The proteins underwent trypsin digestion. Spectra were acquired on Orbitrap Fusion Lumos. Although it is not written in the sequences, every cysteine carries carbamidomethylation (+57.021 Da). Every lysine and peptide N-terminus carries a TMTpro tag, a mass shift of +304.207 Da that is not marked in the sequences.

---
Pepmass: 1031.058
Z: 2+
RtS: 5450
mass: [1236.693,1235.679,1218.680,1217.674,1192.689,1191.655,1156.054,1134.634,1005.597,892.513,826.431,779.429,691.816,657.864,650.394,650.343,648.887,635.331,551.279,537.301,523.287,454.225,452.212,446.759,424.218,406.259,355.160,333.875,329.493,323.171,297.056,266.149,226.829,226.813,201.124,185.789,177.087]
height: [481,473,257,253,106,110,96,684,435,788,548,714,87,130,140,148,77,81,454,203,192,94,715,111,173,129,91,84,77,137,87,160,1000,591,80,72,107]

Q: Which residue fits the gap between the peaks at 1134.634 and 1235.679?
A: The observed gap, 101.045, agrees with the residue mass of threonine (T), 101.048.

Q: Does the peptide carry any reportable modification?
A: None to report.

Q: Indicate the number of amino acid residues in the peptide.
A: Peptide length = 17 residues.

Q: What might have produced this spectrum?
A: TMLELLETPPAGEVVTG - 0.99

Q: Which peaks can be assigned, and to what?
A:
ion	m/z
y2	177.087
y9	826.431
b1	406.259
b2	537.301
b4	779.429
b5	892.513
b6	1005.597
b7	1134.634
b8	1235.679
b8-H2O	1217.674
int VT	201.124
int PPA	266.149
int PPAG	323.171
int PAGE	355.160
int PPAGE	452.212
int PPAGEV	551.279
b8-H2O M+1	1218.680

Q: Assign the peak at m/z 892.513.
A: That's b5 at m/z 892.513, in other words the first 5 residues (TMLEL), charge 1+.